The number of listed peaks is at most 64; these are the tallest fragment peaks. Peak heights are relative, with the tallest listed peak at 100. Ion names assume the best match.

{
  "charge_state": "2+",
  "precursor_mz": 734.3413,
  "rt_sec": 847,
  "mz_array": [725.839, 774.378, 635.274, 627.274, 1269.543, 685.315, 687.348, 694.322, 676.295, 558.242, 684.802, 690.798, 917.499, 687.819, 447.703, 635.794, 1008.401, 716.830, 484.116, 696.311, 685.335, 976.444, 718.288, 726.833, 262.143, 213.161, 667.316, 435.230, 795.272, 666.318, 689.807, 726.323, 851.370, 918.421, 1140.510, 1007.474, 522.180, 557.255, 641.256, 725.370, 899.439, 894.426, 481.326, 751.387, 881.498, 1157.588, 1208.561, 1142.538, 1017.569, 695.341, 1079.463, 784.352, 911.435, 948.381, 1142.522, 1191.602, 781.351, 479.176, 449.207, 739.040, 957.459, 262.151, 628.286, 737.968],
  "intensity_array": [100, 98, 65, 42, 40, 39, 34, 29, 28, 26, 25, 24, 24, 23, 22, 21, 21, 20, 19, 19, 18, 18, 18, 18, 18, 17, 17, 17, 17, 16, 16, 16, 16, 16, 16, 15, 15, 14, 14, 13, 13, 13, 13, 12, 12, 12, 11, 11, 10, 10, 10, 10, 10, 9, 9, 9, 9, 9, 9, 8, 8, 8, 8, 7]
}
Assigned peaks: y2 +SR 262.151, y5 +YYV 687.348, y6 +S 774.378, y7 +H 911.435, y9 +DN 1140.510, y10 +E 1269.543, y10 2+ 635.274, y11 2+ +V 684.802, b5 557.255, b6 +H 694.322, b7 +S 781.351, y7-NH3 894.426, y7-NH3 2+ 447.703, y8-H2O 1007.474, b6-H2O 676.295, a6 666.318, parent-NH3 2+ 725.839
Peptide candidates:
1. VVEDNHSYYVSR - 99%
Modifications: none
Calculated mass: 1466.6790 Da
Error: -7.5 ppm
Explained intensity: 42%
Bond coverage: 7 of 11
Protein match: Plexin domain-containing protein 1 (PLXDC1, Q8IUK5)
Location: 84-95
Measured neutral mass: 1466.668 Da
Stretches of unproven order: D4-N5, Y8-V10, S11-R12

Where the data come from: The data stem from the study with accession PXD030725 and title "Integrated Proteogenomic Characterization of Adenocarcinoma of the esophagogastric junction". The sample originates from Homo sapiens. Conditions of this sample: material: esophagogastric junction tissue. Enzymatic digestion was performed using trypsin. Acquisition instrument: autoflex.